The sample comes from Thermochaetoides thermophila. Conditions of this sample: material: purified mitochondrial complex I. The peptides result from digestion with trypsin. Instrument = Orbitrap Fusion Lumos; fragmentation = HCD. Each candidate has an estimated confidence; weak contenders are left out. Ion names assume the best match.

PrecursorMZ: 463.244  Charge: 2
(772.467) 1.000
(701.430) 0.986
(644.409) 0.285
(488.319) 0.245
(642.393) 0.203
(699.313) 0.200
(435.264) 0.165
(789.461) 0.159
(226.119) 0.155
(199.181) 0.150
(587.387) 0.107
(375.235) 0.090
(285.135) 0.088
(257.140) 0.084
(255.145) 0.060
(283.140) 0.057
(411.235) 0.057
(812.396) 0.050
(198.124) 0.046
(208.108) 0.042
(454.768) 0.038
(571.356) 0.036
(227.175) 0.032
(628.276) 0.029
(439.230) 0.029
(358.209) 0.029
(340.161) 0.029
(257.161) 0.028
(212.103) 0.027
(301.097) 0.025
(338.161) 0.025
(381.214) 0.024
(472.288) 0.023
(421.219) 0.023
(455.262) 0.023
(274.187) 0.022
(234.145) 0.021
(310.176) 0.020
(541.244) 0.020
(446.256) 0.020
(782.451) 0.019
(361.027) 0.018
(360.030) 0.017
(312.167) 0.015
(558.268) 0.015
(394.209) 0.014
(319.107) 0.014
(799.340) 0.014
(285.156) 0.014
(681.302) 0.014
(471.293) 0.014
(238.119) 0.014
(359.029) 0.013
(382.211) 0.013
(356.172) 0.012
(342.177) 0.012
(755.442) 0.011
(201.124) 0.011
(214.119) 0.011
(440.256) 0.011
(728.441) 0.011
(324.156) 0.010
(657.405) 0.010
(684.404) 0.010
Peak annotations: 699.313 is y6+ | 199.181 is a2+ | 812.396 is y7+ | 227.175 is b2+ | 628.276 is y5+ | 381.214 is y3+ | 234.145 is y2+ | 541.244 is y4+ | 681.302 is y6-H2O+
Peptide candidates:
1. IIASC[+57.0215]FSK (90%)
Modified residues: carbamidomethylation on C5; Molecular formula: C41H68N10O12S; Matched intensity: 11%; Backbone bonds with an ion: 6 of 7; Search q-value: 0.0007; Source protein: Putative exocyst complex component sec3 protein (CTHT_0043330, G0S8T7)
Likely also present: GPAGGVITVR, 2+, precursor 463.77. Ions: 226.119 is b3+ | 274.187 is y2+ | 283.140 is b4+ | 340.161 is b5+ | 375.235 is y3+ | 439.230 is b6+ | 488.319 is y4+ | 587.387 is y5+ | 644.409 is y6+ | 701.430 is y7+ | 772.467 is y8+